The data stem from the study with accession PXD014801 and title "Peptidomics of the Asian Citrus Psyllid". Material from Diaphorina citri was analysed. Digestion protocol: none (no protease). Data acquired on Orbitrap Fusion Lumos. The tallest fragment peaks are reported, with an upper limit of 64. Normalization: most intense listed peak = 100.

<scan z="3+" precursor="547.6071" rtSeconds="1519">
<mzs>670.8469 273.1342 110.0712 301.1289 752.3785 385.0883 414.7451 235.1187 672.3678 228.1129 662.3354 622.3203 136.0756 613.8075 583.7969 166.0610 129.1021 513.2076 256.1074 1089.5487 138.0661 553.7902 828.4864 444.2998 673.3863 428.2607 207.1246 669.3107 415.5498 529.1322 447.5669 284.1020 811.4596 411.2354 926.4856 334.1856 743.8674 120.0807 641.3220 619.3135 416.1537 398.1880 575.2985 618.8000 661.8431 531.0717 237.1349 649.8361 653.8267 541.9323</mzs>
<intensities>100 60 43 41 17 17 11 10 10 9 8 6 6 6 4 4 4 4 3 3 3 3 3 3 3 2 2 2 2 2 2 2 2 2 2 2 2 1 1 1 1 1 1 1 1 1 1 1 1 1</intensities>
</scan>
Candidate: HYPHYDRPFPRVG - firm
Monoisotopic mass: 1639.8008 Da; Precursor mass error: -0.8 ppm; Explained intensity: 81%; Bond coverage: 6 of 12; Source protein: Uncharacterized protein LOC103524647 isoform X1 (LOC103524647, A0A1S3DUM4); Position in protein: 125-137; Stretches of unproven order: Y5-D6, R7-F9, P10-G13
Ions assigned:
110.0712: Imm-H
120.0807: Imm-F
136.0756: Imm-Y
207.1246: int. PH-CO
235.1187: int. PH
273.1342: a2+
301.1289: b2+
411.2354: y4-NH3+
414.7451: y7++
416.1537: int. HYD
428.2607: y4+
447.5669: y11+++
513.2076: int. PHYD
541.9323: prec-NH3+++
553.7902: y9++
613.8075: y10-NH3++
622.3203: y10++
661.8431: y11-H2O++
662.3354: y11-NH3++
669.3107: int. PHYDR
670.8469: y11++
743.8674: y12-NH3++
752.3785: y12++
811.4596: y7-NH3+
828.4864: y7+
926.4856: y8-NH3+
1089.5487: y9-NH3+